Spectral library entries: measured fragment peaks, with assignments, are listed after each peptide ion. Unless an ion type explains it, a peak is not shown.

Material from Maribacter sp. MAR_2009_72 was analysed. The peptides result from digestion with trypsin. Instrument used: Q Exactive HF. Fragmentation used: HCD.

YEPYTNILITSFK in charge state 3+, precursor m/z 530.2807
595.345   100 = y5
136.076   90 = Y immonium
708.429   77 = y6
482.262   74 = y4
129.102   63 = y1-H2O
120.081   61 = F immonium
265.119   47 = a2
381.215   32 = y3
147.113   31 = y1
294.181   31 = y2
233.128   30 = internal PY-CO
476.213   29 = internal PYTN
293.113   27 = b2
589.297   25 = internal PYTNI
130.086   21 = y1-NH3
261.123   19 = internal PY
768.317   18 = b6
215.139   16 = internal IT
187.143   15 = internal IT-CO
362.169   13 = a3
750.306   13 = b6-H2O
881.402   12 = b7
577.335   12 = y5-H2O
1036.595   9 = y9
329.182   8 = internal TNI
751.294   8 = b6-NH3
197.128   8 = internal IT-H2O
235.108   8 = internal SF
Match probability: 0.99

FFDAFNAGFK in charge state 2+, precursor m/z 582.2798
120.081   100 = F immonium
267.149   31 = a2
869.414   21 = y8
129.102   12 = y1-H2O
754.387   8 = y7
683.352   7 = y6
147.112   6 = y1
351.204   6 = y3
84.081   6 = K-NH3 immonium
536.283   5 = y5
410.171   5 = b3
422.240   5 = y4
295.146   4 = b2
1016.480   4 = y9
435.205   4 = y8++
130.086   3 = y1-NH3
294.183   3 = y2
262.119   2 = internal FN
87.055   2 = N immonium
334.142   2 = internal FDA
Match probability: 0.99

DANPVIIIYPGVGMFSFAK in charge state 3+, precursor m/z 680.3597
1040.524   100 = y10
787.383   80 = y7
943.469   41 = y9
201.123   39 = y2-NH3
520.766   39 = y10++
310.212   37 = internal PVI
147.113   34 = y1
723.405   33 = b7
610.319   32 = b6
423.298   29 = internal PVII
159.076   26 = a2
706.374   25 = b7-NH3
503.320   23 = internal IIIY
497.234   22 = b5
730.365   20 = y6
187.071   20 = b2
1203.588   19 = y11
886.456   19 = y8
311.172   19 = internal NPV
599.325   18 = y5
301.115   17 = b3
254.150   16 = internal PGV
452.253   14 = y4
Match probability: 0.99